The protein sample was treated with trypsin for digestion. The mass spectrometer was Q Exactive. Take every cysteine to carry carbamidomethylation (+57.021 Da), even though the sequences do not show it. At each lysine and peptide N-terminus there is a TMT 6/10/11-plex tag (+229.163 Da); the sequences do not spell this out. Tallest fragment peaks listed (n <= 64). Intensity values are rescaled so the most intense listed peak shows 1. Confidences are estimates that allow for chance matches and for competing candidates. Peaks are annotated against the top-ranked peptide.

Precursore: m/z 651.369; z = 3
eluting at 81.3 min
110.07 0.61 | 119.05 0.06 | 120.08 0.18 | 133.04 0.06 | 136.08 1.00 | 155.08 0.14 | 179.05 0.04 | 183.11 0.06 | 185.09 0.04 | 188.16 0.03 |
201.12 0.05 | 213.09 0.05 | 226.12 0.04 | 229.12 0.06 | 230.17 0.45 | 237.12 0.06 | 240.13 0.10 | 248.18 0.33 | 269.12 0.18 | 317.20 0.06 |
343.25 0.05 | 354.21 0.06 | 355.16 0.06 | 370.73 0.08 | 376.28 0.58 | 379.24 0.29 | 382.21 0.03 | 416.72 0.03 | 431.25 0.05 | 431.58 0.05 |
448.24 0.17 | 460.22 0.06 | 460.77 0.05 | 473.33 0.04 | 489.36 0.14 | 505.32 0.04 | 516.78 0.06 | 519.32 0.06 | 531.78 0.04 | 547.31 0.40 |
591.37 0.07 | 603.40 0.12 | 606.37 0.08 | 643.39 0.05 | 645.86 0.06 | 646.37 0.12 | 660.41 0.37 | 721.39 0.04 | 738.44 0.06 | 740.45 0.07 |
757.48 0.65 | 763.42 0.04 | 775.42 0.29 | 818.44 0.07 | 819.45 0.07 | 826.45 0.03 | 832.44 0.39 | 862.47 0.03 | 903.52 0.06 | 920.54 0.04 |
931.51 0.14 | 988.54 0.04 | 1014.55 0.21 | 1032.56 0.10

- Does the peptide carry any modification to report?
  No, none.

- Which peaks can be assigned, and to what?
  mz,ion
136.08,imm(Y)
155.08,internal-PG
183.11,internal-VT-H2O
201.12,internal-VT
229.12,internal-ID
230.17,tag ion
269.12,internal-PGN
317.20,b1+
370.73,y5-NH3++
376.28,y1+
379.24,y5++
382.21,internal-PGNI
448.24,b2+
460.77,y6++
489.36,y2+
519.32,a3+
547.31,b3+
603.40,y3+
643.39,y4-NH3+
740.45,y5-NH3+
757.48,y5+
775.42,b5+
832.44,b6+
903.52,y6-NH3+
920.54,y6+
931.51,b7+
1014.55,b8-H2O+
1032.56,b8+

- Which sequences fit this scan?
  SMVIDGVTYPGNIK
Reliability: near certain

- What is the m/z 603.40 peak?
  Assignment for m/z 603.40: y3+, i.e. the last 3 residues (NIK), charge 1+.

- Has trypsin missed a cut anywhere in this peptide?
  No, none.